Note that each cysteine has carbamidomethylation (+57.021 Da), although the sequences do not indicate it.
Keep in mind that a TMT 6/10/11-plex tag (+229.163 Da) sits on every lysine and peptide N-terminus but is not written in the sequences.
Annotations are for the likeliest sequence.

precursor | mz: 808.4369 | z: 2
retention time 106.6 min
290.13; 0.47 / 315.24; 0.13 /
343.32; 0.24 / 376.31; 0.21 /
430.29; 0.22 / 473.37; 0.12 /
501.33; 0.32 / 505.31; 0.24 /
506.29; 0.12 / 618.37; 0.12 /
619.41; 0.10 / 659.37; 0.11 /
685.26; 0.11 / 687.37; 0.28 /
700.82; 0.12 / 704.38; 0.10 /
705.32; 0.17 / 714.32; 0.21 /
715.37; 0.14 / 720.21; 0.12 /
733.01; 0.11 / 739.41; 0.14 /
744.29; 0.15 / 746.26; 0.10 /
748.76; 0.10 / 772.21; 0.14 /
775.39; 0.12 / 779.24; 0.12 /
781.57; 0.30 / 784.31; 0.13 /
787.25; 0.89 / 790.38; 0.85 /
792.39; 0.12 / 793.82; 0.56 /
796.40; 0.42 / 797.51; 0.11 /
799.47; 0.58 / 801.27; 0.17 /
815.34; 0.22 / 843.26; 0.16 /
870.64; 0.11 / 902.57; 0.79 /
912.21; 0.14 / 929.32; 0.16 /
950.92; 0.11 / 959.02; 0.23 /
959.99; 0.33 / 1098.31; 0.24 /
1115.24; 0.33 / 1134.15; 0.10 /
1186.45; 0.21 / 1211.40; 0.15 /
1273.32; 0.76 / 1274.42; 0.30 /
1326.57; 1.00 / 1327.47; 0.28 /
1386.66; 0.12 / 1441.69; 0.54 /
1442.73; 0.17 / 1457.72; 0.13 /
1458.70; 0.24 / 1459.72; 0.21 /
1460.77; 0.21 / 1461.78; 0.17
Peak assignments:
290.13,y2
315.24,a1
343.32,b1
430.29,b2
473.37,a3
501.33,b3
659.37,a4
687.37,b4
714.32,y6
784.31,y7-NH3
799.47,p-H2O^2+
801.27,y7
815.34,b5
902.57,b6
929.32,y8
1115.24,y9
1186.45,y10
1273.32,y11
1274.42,y11 iso1
1326.57,b10
1327.47,b10 iso1
1441.69,b11
1442.73,b11 iso1
Interpretation: ISAWQSPVLDDR
Conf.: 99%
Modified residues: only the fixed ones | Elemental formula: C69[13C]4H115N18[15N]O22 | Precursor mass error: +1.5 ppm | Intensity explained: 48% | Bonds covered: 8 of 11 | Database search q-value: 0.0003 | Source protein: Non-lysosomal glucosylceramidase (GBA2, Q9HCG7) | Observed mass: 1614.859 Da | Order taken from the database: P7-D10

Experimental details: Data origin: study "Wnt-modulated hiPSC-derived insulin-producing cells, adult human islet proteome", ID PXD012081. Taxon: Homo sapiens. Sample details: run type: fraction series; material: hiPSC-derived pancreatic endocrine cells and adult pancreatic islets (mixed in TMT pool); extract: basic pH reversed-phase peptide fraction. Proteolysis was carried out with trypsin. Recorded with CID fragmentation (instrument: Orbitrap Fusion). Fragments were measured at unit resolution, so match them within 0.5 m/z.